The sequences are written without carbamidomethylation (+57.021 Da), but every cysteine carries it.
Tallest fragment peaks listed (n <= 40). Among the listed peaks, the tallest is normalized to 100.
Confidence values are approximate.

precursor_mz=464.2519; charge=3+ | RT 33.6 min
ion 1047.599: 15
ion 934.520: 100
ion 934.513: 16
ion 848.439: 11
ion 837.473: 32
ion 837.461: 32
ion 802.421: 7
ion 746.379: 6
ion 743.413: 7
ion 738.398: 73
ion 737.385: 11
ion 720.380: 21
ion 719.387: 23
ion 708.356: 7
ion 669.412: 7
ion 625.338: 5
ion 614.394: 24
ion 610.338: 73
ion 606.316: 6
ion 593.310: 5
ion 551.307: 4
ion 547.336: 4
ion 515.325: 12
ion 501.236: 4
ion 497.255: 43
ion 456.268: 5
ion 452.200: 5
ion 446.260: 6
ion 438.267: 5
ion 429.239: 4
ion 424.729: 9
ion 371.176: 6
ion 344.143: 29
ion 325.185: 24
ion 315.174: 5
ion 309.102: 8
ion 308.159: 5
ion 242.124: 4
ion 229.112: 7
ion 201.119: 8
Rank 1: DLDLPVQIHNAR (firm, 99%)
PTMs: none; Monoisotopic mass: 1389.7365 Da; Precursor mass error: -1.9 ppm; Share of listed intensity explained: 58%; Source protein: Ribosomal RNA small subunit methyltransferase G (rsmG, B8GW32); Taxon: Caulobacter vibrioides; Precursor neutral mass: 1389.734 Da; Residues whose order the peaks leave open: D1-D3, H9-R12
Annotation: 497.255 -> y(4), 610.338 -> y(5), 738.398 -> y(6), 837.473 -> y(7), 934.520 -> y(8), 1047.599 -> y(9), 344.143 -> b(3), 593.310 -> y(5)-NH3, 325.185 -> internal PVQ, 438.267 -> internal LPVQ

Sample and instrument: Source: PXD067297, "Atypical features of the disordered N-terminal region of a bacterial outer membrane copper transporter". Organism of origin: Caulobacter vibrioides NA1000. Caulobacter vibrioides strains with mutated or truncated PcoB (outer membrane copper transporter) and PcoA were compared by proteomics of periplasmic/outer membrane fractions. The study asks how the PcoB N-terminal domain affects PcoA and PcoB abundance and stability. The protein sample was treated with trypsin for digestion. Spectrometer: timsTOF Pro.